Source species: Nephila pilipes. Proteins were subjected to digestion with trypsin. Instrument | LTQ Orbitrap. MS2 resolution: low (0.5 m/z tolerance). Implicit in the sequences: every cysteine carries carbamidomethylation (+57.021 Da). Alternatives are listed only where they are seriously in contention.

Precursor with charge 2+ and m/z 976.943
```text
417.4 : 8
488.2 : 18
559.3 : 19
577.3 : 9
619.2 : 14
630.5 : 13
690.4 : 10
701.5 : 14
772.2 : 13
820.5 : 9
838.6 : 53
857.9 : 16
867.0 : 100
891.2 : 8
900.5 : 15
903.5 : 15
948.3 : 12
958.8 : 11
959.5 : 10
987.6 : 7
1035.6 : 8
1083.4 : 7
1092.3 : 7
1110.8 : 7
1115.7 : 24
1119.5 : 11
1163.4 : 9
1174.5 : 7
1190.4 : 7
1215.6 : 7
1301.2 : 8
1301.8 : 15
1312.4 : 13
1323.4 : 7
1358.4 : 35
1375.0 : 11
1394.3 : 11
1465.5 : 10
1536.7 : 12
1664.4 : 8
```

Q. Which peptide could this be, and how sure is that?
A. GYGPGYGGEGASGAAAAAAGAGGR - 99%

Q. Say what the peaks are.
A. 867.0 is y(22)²⁺, 838.6 is y(21)²⁺, 1358.4 is y(18), 1115.7 is y(15), 559.3 is y(7), 488.2 is y(6), 900.5 is y(12), 1301.8 is y(17), 701.5 is y(9), 630.5 is y(8), 772.2 is y(10), 1536.7 is b(19), 948.3 is b(11)-H2O or y(23)²⁺, 1465.5 is b(18), 577.3 is b(6)-H2O, 1163.4 is b(14)-H2O, 820.5 is b(9)-H2O, 417.4 is y(5), 1035.6 is b(12)-H2O, 1092.3 is b(13)-H2O, 1323.4 is b(16), 987.6 is y(13)

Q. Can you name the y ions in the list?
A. y5, y6, y7, y8, y9, y10, y12, y13, y15, y17, y18, y21 and y22.